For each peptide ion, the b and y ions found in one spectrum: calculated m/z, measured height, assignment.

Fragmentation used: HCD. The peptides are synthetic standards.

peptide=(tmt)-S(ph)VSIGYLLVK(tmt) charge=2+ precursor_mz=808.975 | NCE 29
376.276 999 y1
397.169 360 b1
475.344 290 y2
496.237 90 b2
583.269 40 b3
588.428 300 y3
696.353 120 b4
701.512 200 y4
753.375 70 b5
864.576 70 y5
916.438 60 b6
921.597 519 y6
1029.522 80 b7
1034.681 160 y7
1121.713 250 y8
1142.606 100 b8
1220.782 150 y9
1241.674 170 b9

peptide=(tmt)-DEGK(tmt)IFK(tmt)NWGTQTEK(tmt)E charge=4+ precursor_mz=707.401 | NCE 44
148.060 50 y1
345.197 999 b1
444.763 250 b4(2+)
474.240 360 b2
501.305 130 b5(2+)
502.648 40 b7(3+)
505.318 539 y2
531.261 130 b3
540.662 60 b8(3+)
574.839 100 b6(2+)
602.689 20 b9(3+)
621.696 50 b10(3+)
634.361 220 y3
655.378 30 b11(3+)
735.409 270 y4
753.468 30 b7(2+)
810.490 90 b8(2+)
863.467 80 y5
888.519 140 b4
903.529 20 b9(2+)
964.515 80 y6
982.564 20 b11(2+)
1001.603 70 b5
1021.536 130 y7
1148.672 50 b6
1207.616 60 y8
1321.659 40 y9

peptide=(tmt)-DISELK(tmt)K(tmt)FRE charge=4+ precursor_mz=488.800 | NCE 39
148.060 80 y1
304.162 100 y2
345.197 999 b1
389.253 30 y5(3+)
404.748 50 y4(2+)
426.948 519 y6(3+)
451.230 110 y3
458.281 480 b2
469.962 50 y7(3+)
498.973 160 y8(3+)
501.323 739 b7(3+)
536.668 899 y9(3+)
545.313 350 b3
550.346 569 b8(3+)
572.853 210 b6(2+)
583.377 50 y5(2+)
639.919 80 y6(2+)
674.356 609 b4
704.440 70 y7(2+)
747.956 280 y8(2+)
787.440 50 b5
804.498 110 y9(2+)
808.488 40 y4

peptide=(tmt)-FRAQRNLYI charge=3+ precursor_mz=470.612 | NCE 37
132.102 999 y1
267.173 555 b2(2+)
295.165 777 y2
366.721 111 b4(2+)
377.239 222 b1
444.772 444 b5(2+)
501.793 444 b6(2+)
558.335 333 b7(2+)
639.867 222 b8(2+)
732.435 111 b4
877.489 222 y7

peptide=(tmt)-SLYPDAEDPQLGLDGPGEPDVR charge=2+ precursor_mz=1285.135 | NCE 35
175.119 100 y1
274.187 519 y2
317.202 210 b1
430.286 470 b2
486.267 200 y4
593.350 500 b3
615.310 10 y5
672.331 10 y6
690.402 10 b4
769.384 40 y7
805.429 310 b5
826.405 999 y8
876.466 50 b6
941.432 40 y9
1005.509 90 b7
1054.516 20 y10
1111.538 70 y11
1120.536 569 b8
1224.622 30 y12
1345.647 40 b10
1449.733 689 y14
1458.731 30 b11
1515.753 20 b12
1564.760 30 y15
1628.837 20 b13
1743.864 90 b14
1764.840 70 y17
1976.920 60 y19

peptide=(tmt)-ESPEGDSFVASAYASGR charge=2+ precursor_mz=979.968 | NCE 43
175.119 320 y1
232.140 110 y2
319.172 110 y3
359.213 999 b1
390.210 100 y4
446.245 420 b2
553.273 130 y5
624.310 70 y6
672.340 190 b4
711.342 130 y7
729.362 70 b5
782.379 250 y8
844.389 400 b6
881.448 100 y9
931.421 310 b7
1028.516 100 y10
1078.489 300 b8
1115.548 490 y11
1230.575 50 y12
1287.596 140 y13
1513.692 110 y15
1600.724 70 y16

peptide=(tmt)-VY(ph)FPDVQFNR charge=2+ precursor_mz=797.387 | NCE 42
175.119 539 y1
289.162 140 y2
329.239 749 b1
436.230 160 y3
564.289 120 y4
572.268 480 b2
663.357 999 y5
719.337 460 b3
778.384 50 y6
816.389 30 b4
875.437 170 y7
931.416 500 b5
1022.505 70 y8
1030.485 80 b6
1158.543 20 b7
1265.535 20 y9
1419.655 30 b9

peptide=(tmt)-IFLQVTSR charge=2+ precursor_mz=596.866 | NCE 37
175.119 559 y1
262.151 80 y2
343.254 629 b1
363.199 80 y3
462.267 100 y4
490.323 529 b2
590.326 170 y5
603.407 579 b3
703.410 220 y6
731.465 879 b4
830.534 370 b5
850.478 999 y7
931.581 150 b6

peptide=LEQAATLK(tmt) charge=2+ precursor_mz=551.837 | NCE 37
243.134 260 b2
371.193 280 b3
376.276 999 y1
442.230 70 b4
489.360 569 y2
590.407 859 y3
661.445 809 y4
732.482 549 y5
860.540 150 y6

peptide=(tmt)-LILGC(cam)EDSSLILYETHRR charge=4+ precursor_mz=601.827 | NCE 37
175.119 340 y1
285.167 10 y4(2+)
331.220 20 y2
343.254 500 b1
349.688 20 y5(2+)
363.205 10 y8(3+)
431.220 30 y6(2+)
456.338 999 b2
468.279 40 y3
487.762 150 y7(2+)
544.304 250 y8(2+)
569.327 60 y4
569.422 589 b3
600.846 180 y9(2+)
626.444 589 b4
644.362 280 y10(2+)
687.878 639 y11(2+)
745.392 629 y12(2+)
786.474 170 b5
809.913 470 y13(2+)
861.433 40 y6
889.928 110 y14(2+)
915.517 50 b6
918.439 180 y15(2+)
974.517 50 y7
1030.544 40 b7
1087.601 30 y8